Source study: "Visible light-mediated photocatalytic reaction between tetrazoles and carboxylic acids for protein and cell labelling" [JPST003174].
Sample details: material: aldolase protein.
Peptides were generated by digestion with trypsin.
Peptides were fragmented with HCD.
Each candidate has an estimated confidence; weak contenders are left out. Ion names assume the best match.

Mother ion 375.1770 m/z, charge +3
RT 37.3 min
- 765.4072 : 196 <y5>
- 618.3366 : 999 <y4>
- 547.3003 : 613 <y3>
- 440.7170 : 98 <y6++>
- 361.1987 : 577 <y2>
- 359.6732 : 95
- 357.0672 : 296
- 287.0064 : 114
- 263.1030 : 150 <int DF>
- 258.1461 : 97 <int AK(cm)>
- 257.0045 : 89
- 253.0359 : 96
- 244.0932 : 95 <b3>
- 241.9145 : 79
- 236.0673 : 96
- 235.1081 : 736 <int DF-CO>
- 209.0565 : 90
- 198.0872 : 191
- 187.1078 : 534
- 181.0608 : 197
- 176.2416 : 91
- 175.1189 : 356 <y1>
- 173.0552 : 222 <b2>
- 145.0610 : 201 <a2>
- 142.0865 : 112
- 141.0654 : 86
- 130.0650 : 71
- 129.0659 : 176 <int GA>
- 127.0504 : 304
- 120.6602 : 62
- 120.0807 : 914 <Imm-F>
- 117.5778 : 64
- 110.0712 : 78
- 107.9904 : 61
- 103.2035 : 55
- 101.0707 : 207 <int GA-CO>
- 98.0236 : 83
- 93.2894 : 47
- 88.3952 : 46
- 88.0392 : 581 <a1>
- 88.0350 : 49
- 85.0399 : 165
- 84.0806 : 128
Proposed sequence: DGADFAK(cm)WR
Est. probability: 0.75
Other contenders: none of these (0.25)
Neutral mass: 1122.509 Da